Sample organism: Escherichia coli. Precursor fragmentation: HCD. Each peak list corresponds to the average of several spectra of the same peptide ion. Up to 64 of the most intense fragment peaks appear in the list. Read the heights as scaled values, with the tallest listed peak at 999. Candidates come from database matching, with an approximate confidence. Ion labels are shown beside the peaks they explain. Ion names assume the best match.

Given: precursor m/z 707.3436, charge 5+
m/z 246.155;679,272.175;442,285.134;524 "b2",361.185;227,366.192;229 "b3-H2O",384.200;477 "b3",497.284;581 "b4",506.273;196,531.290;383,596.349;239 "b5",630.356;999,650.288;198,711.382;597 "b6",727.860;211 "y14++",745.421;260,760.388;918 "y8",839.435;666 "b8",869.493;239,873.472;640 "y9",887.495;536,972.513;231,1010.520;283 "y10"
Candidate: HFVLVDAGFN[Deamidated]DLMRPAMYGSYHHISALAADGR - very likely
Formula: C158H234N44O45S2
Theoretical neutral mass: 3531.6816 Da
Share of listed intensity explained: 55%
Bond coverage: 10 of 31
From protein: Diaminopimelate decarboxylase (lysA, P00861)
Location: 294-325
Species: Escherichia coli
Residues the ladder does not order: H1-F2, A7-G8, F9-Y18, G19-H22, S25-R32